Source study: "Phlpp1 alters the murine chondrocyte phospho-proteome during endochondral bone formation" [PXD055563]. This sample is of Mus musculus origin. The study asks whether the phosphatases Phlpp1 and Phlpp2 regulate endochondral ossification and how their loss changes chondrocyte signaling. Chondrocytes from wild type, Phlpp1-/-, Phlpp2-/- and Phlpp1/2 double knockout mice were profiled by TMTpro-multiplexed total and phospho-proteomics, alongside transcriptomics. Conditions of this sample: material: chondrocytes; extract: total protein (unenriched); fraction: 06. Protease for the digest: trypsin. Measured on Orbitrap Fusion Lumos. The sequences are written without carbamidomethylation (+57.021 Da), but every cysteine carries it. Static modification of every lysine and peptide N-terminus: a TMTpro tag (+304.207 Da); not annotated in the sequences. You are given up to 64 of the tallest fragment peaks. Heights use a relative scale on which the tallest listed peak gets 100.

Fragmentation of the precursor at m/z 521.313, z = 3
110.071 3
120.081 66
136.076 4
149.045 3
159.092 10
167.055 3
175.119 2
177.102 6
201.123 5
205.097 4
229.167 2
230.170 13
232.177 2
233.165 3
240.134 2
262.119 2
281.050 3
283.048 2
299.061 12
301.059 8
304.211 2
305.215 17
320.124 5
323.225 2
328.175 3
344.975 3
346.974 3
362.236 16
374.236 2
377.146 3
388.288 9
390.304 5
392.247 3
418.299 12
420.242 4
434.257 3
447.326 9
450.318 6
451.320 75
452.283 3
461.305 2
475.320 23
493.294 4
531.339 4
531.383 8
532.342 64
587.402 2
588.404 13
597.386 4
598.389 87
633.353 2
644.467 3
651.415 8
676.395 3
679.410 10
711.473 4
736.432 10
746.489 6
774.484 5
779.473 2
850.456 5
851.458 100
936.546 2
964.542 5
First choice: GIGFGDIFK
Confidence in the match: 99%
Lower-ranked matches: none found
Modified residues: only the fixed ones; Monoisotopic mass: 1560.9161 Da; Matched intensity: 72%; Bonds covered: 8 of 8; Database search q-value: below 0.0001; From protein: CD2-associated protein (Cd2ap, Q9JLQ0); Protein positions: 213-221; Order taken from the database: none
Fragment matches: 120.081 = immonium F, 177.102 = int(GF-28), 205.097 = int(GF), 262.119 = int(GFG), 305.215 = cleaved tag, 320.124 = int(FGD), 362.236 = b1, 377.146 = int(GFGD), 447.326 = a2, 451.320 = y1, 475.320 = b2, 532.342 = b3, 598.389 = y2, 651.415 = a4, 679.410 = b4, 711.473 = y3, 736.432 = b5, 851.458 = b6, 936.546 = a7, 964.542 = b7